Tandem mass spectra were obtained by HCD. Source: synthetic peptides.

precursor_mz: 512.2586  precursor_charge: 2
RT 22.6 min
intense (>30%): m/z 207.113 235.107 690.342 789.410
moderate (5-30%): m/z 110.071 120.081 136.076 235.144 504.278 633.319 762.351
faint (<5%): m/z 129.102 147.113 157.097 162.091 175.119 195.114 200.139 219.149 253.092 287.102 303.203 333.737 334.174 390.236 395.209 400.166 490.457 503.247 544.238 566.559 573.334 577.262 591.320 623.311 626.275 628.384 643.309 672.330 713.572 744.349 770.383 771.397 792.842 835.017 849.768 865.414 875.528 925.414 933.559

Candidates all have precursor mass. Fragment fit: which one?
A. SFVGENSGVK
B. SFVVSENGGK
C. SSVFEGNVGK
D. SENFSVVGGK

Candidate A.

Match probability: 99%
Assignments: y1 at 147.113, y3 at 303.203, y4 at 390.236, y5 at 504.278, y6 at 633.319, y7 at 690.342, y8 at 789.410, y8++ at 395.209, b2 at 235.107, b3 at 334.174, y1-H2O at 129.102, y7-H2O at 672.330, y8-H2O at 771.397, a2 at 207.113, prec-H2O++ at 503.247, int(VG) at 157.097, imm(F) at 120.081